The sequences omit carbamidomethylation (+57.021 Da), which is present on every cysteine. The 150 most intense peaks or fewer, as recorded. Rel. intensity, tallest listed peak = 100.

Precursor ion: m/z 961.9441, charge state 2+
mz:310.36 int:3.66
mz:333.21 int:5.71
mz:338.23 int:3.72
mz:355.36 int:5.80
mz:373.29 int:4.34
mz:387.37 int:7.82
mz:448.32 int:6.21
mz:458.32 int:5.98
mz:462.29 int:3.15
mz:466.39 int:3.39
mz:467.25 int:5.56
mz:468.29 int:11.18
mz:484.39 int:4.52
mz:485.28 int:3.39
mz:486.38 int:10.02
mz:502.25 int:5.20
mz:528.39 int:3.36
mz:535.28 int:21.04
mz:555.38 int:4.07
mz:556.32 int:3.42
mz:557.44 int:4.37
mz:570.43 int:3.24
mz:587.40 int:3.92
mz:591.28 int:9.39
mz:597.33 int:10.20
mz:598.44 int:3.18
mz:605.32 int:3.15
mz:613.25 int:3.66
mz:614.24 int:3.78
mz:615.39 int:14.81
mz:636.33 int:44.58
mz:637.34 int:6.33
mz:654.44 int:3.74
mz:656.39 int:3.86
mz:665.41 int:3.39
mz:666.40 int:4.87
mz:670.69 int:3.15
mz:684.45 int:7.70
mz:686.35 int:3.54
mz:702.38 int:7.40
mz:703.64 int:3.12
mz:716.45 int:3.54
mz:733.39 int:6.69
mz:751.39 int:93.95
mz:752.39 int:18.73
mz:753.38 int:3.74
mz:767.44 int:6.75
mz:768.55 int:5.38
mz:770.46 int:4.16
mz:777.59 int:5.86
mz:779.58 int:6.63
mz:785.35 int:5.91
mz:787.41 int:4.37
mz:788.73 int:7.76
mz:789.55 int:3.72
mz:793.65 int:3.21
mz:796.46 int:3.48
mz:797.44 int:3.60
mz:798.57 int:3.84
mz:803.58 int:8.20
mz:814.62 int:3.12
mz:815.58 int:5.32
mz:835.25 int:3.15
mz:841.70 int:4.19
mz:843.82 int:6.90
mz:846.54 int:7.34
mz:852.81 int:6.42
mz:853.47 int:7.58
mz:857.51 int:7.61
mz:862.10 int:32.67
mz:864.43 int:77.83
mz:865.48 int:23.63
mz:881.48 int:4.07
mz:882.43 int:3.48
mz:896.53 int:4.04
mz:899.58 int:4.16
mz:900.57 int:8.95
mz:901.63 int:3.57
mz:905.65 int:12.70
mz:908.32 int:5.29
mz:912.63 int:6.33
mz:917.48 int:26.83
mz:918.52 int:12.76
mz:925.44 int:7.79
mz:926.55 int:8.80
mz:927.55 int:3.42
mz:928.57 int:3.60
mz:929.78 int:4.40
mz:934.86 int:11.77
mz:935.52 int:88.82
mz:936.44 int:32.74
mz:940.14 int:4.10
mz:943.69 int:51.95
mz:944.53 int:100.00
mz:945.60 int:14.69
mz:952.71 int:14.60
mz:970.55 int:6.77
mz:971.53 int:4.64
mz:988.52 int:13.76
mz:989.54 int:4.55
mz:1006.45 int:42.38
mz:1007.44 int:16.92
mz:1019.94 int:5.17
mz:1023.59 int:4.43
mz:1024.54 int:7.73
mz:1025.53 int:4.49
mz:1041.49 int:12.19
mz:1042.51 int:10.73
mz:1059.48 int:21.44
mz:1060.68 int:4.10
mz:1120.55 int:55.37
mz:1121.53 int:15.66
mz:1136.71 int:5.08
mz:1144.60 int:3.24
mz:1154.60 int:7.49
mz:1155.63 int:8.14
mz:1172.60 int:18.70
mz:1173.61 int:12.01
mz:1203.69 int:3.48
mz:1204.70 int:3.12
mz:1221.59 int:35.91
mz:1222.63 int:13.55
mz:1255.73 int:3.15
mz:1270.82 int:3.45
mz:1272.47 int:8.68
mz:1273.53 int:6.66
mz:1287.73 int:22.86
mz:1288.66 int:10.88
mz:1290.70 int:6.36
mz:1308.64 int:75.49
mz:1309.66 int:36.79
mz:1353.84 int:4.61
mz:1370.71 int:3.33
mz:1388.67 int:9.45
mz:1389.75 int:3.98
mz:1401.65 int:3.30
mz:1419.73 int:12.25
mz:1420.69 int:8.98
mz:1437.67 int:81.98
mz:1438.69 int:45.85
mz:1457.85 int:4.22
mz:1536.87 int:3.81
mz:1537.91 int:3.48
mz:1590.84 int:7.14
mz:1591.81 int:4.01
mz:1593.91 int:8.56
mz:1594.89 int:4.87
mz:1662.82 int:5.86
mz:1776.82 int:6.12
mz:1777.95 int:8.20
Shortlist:
- LSEGVESTNAALDTSDADK (high)
Modifications: none
Monoisotopic mass: 1921.8753 Da
Explained intensity: 68%
Neutral mass: 1921.874 Da
Order taken from the database: A17-D18
Marked peaks:
  333.21 y3
  448.32 y4
  535.28 y5
  636.33 y6
  751.39 y7
  864.43 y8
  935.52 y9
  1006.45 y10
  1120.55 y11
  1221.59 y12
  1308.64 y13
  1437.67 y14
  1593.91 y16
  862.10 y17²⁺
  905.65 y18²⁺
  387.37 b4
  486.38 b5
  615.39 b6
  702.38 b7
  803.58 b8
  917.48 b9
  988.52 b10
  1059.48 b11
  1172.60 b12
  1287.73 b13
  1388.67 b14
  1590.84 b16
  1776.82 b18
  733.39 y7-H2O
  1203.69 y12-H2O
  1290.70 y13-H2O
  1419.73 y14-H2O
  468.29 b5-H2O
  597.33 b6-H2O
  684.45 b7-H2O
  785.35 b8-H2O
  970.55 b10-H2O
  1041.49 b11-H2O
  1154.60 b12-H2O
  1155.63 b12-NH3
  1370.71 b14-H2O
  458.32 a5
  587.40 a6
  1144.60 a12
  598.44 b6-H2O+i
  637.34 y6+i
  752.39 y7+i
  865.48 y8+i
  918.52 b9+i
  936.44 y9+i
  1007.44 y10+i
  1121.53 y11+i
  1173.61 b12+i
  1204.70 y12-H2O+i
  1222.63 y12+i
  1288.66 b13+i
  1309.66 y13+i
  1389.75 b14+i
  1438.69 y14+i
  1591.81 b16+i
  1594.89 y16+i
  1777.95 b18+i

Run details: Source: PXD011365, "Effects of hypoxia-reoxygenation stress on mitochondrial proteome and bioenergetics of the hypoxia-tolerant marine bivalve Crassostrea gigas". This sample is of Magallana gigas origin. Experimental condition: material: gill mitochondria; extract: phosphoprotein-enriched mitochondrial proteins. Proteolysis was carried out with trypsin. Low-resolution MS/MS; allow 0.5 m/z on fragment masses.